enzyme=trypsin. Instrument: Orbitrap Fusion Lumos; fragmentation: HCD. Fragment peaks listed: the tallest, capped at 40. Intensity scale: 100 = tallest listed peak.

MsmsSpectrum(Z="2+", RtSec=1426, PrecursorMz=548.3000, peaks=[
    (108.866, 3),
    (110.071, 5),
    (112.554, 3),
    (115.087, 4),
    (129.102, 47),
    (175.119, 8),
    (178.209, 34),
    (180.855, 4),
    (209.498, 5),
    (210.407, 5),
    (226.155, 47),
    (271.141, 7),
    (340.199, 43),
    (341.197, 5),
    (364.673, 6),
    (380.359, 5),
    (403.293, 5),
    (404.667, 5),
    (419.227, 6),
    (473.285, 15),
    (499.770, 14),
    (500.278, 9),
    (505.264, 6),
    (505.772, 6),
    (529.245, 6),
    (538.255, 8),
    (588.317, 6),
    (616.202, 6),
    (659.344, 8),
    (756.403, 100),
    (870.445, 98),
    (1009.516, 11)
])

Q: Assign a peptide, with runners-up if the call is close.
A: PKNPADAVQR - 0.99

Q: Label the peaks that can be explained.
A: y1 (175.12), y4 (473.29), y5 (588.32), y6 (659.34), y7 (756.40), y8 (870.45), y9 2+ (499.77), b2 (226.16), b3 (340.20)

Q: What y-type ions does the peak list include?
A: y1, y4, y5, y6, y7, y8 and y9.

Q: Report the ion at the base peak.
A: At m/z 756.403: y7, corresponding to the last 7 residues (PADAVQR), charge 1+.